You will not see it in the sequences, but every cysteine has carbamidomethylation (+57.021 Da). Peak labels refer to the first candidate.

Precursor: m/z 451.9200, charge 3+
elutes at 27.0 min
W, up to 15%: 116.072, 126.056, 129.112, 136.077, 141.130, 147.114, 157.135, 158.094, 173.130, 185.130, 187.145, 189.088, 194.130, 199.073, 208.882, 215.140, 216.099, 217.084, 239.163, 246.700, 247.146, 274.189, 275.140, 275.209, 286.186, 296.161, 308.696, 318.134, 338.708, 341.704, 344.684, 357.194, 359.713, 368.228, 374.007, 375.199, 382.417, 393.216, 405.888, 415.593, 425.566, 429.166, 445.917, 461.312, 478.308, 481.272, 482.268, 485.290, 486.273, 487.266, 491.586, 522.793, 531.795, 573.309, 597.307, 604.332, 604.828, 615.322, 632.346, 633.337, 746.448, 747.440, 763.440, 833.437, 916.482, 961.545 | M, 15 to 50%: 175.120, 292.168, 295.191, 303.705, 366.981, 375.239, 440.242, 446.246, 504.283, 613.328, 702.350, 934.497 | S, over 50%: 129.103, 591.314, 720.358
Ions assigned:
- 175.12: y1 +R
- 274.19: y2 +V
- 375.24: y3 +T
- 504.28: y4 +E
- 591.31: y5 +S
- 296.16: y5²⁺
- 720.36: y6 +E
- 833.44: y7 +I
- 934.50: y8 +T
- 531.80: y9²⁺ +K
- 613.33: y10²⁺ +Y
- 292.17: b2 +KY
- 763.44: b6
- 158.09: y1-NH3
- 486.27: y4-H2O
- 573.31: y5-H2O
- 702.35: y6-H2O
- 916.48: y8-H2O
- 522.79: y9-H2O²⁺
- 604.33: y10-H2O²⁺
- 275.14: b2-NH3
- 308.70: b5-H2O²⁺
- 445.92: prec-H2O³⁺
- 446.25: prec-NH3³⁺
- 187.15: int TI-CO
- 189.09: int ES-CO
- 199.07: int ES-H2O
- 215.14: int TI
- 217.08: int ES
- 318.13: int SET
- 393.22: int YKT
- 136.08: immonium Y
First choice: KYKTIESETVR, probability 0.99
Modified residues: none; Formula: C59H100N16O20; Calculated mass: 1352.7300 Da; Precursor mass error: +6.0 ppm; From protein: Mitochondrial import inner membrane translocase subunit TIM44 (TIMM44, O43615); Species: Homo sapiens; Precursor neutral mass: 1352.738 Da; Order not fixed by the main ion series: none

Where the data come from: Taxon: Homo sapiens. Enzymatic digestion was performed using trypsin. Acquired with HCD fragmentation.